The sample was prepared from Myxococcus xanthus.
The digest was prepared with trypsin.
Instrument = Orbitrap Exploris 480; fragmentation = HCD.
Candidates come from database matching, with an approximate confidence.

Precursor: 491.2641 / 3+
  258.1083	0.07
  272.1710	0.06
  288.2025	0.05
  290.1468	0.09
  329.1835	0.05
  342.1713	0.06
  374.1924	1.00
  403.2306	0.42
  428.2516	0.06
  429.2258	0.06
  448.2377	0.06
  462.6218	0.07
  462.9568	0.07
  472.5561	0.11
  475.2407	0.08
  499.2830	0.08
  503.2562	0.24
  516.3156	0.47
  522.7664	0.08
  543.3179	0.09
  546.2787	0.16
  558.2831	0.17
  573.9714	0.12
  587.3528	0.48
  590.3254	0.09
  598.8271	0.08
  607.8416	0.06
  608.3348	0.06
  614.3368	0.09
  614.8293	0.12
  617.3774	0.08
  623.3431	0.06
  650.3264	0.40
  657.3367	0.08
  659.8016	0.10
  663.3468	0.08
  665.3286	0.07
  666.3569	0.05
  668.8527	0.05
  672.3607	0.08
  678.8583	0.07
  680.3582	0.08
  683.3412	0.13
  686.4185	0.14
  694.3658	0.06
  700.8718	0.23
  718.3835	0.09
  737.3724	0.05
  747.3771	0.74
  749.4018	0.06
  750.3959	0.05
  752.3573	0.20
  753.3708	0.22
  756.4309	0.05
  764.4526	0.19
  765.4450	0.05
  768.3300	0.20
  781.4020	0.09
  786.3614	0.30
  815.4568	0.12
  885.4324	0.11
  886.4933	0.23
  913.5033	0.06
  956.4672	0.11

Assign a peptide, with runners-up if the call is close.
{"AGEEAKAEVALLDR": "99%"}

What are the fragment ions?
- 258.1083: b3
- 290.1468: y2
- 329.1835: internal EAK
- 403.2306: y3
- 428.2516: internal KAEV
- 499.2830: y4-NH3
- 516.3156: y4
- 543.3179: y10++
- 587.3528: y5
- 598.8271: y11-H2O++
- 607.8416: y11++
- 663.3468: y12-H2O++
- 672.3607: y12++
- 686.4185: y6
- 700.8718: y13++
- 786.3614: b8
- 815.4568: y7
- 885.4324: b9
- 886.4933: y8
- 956.4672: b10